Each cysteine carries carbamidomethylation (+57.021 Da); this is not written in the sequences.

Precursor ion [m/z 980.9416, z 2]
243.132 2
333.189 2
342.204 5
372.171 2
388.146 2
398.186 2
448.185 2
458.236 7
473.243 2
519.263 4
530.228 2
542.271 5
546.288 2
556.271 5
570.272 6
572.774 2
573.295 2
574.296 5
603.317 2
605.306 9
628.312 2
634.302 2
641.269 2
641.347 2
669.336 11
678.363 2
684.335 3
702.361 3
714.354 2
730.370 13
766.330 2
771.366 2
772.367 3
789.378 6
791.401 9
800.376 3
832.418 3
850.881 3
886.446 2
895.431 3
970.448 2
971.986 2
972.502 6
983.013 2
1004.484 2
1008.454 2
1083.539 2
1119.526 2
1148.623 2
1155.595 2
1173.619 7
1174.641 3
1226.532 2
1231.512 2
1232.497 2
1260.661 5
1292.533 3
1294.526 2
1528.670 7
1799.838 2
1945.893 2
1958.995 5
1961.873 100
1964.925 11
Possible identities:
* GDFIHVMDNSDPNWWK - 0.90
PTMs: none
Molecular formula: C89H121N23O26S
Calculated mass: 1959.8574 Da
Error: +5.7 ppm
Share of listed intensity explained: 17%
Backbone bonds with an ion: 7 of 15
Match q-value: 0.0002
Source protein: Growth factor receptor-bound protein 2 (GRB2, P62993)
Protein positions: 180-195
Protein's organism: Homo sapiens
Observed mass: 1959.869 Da
Order not shown by the fragments: G1-I4, D8-D11, P12-N13, W15-K16
Identified fragments: y2 (333.189); y3 (519.263); y5 (730.370); y10 (1292.533); y12 (1528.670); b5 (570.272); b6 (669.336); b7 (800.376); b11 (1231.512); a5 (542.271)

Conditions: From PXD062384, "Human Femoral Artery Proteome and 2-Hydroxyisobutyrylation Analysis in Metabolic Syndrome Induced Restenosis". Source organism: Homo sapiens. The peptides result from digestion with trypsin. Instrument used: timsTOF Pro. Where isotope peaks gave a fragment's charge, it was converted to its singly charged m/z.